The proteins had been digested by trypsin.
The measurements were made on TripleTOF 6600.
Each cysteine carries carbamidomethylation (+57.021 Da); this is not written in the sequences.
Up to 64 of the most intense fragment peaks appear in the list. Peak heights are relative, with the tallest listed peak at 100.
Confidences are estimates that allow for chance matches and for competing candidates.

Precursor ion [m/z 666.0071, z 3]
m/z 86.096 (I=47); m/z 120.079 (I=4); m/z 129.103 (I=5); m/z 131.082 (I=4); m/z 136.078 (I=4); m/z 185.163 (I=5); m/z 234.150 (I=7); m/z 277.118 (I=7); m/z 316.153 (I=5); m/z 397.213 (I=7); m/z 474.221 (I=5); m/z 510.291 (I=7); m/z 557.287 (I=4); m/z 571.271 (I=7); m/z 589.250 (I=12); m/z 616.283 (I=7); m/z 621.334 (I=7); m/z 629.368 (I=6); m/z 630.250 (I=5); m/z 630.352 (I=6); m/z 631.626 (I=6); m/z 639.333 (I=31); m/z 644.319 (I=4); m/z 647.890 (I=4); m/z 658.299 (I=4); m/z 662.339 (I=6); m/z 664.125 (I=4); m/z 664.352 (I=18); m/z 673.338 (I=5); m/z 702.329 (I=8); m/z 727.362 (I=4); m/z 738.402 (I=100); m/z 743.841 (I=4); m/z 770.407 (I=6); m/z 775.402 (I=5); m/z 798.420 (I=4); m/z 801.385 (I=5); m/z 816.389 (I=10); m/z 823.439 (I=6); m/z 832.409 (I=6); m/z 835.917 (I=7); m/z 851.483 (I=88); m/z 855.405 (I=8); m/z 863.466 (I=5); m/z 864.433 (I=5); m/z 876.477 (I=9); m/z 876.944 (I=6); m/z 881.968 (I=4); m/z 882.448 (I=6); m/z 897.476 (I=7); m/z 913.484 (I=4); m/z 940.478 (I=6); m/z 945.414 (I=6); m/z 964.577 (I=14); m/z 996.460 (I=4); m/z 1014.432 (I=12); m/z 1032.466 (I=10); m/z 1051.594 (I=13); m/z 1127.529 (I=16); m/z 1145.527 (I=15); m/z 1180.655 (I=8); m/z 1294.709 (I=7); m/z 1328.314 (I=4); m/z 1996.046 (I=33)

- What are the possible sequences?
  SDLSADINESLIVELYSK
Probability: 0.99
Alternatives: none found

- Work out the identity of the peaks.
  86.096 immonium L/I, 129.103 y1-H2O, 136.078 immonium Y, 316.153 b3, 397.213 y3, 474.221 b5, 510.291 y4, 589.250 b6, 621.334 y5-H2O, 639.333 y5, 702.329 b7, 738.402 y6, 816.389 b8, 832.409 y15-NH3^2+, 851.483 y7, 897.476 y16^2+, 945.414 b9, 964.577 y8, 1014.432 b10-H2O, 1032.466 b10, 1051.594 y9, 1127.529 b11-H2O, 1145.527 b11, 1180.655 y10, 1294.709 y11

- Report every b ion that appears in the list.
  b3, b5, b6, b7, b8, b9, b10 and b11.

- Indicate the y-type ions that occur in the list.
  y3, y4, y5, y6, y7, y8, y9, y10, y11 and y16.

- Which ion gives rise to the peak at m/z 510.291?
  Ion y4 is the peak at m/z 510.291: the last 4 residues (LYSK), charge 1+.